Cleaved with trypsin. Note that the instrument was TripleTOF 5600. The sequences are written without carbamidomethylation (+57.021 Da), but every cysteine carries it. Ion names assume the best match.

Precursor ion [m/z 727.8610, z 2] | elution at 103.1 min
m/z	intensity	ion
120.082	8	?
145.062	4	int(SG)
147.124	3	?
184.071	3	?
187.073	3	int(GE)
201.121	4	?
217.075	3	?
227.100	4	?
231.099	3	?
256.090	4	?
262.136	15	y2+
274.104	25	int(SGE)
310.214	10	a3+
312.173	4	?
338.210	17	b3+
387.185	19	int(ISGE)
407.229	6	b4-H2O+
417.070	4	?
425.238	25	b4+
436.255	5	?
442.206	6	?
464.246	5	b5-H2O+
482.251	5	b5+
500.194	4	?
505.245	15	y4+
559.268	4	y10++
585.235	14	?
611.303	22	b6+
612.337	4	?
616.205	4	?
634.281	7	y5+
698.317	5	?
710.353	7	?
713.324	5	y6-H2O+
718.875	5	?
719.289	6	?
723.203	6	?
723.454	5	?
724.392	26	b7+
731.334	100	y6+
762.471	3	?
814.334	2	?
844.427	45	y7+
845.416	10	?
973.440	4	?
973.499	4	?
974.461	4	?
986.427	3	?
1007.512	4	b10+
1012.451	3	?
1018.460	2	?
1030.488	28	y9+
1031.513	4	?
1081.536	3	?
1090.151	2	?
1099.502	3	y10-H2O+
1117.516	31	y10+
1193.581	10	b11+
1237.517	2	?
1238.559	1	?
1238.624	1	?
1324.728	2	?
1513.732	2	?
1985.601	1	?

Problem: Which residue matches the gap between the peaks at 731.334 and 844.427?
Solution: With a residue mass of 113.084, leucine or isoleucine (L/I) matches the gap of 113.093.

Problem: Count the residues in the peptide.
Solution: Residues: 13.

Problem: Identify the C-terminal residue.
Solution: The residue is lysine (K).

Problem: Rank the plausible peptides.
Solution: [-17.0265]-QLISGELPEGWDK (confident)